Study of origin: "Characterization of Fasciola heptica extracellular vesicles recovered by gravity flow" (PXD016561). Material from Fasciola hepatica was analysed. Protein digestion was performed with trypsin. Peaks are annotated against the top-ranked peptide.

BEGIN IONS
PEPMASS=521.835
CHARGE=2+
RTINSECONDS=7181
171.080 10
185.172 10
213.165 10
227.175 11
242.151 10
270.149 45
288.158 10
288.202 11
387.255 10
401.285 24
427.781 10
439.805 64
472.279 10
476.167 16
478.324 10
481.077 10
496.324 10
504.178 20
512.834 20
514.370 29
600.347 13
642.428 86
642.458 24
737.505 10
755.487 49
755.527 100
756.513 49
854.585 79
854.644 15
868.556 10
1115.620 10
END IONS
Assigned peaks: y6 at 755.53, y5 at 642.43, y7 at 854.59, b3-H2O at 270.15, y4 at 514.37, y3 at 401.29, precursor-H2O(2+) at 512.83, internal-LL at 227.18, y2 at 288.20, b2-H2O at 171.08, internal-LQ at 242.15, b3 at 288.16, y8(2+) at 478.32, b8 at 868.56
Possible peptides: {"STVLQLLLR": 0.99}
Elemental formula: C47H87N13O13 | Share of listed intensity explained: 57% | Taxon: Fasciola hepatica | Neutral mass: 1041.655 Da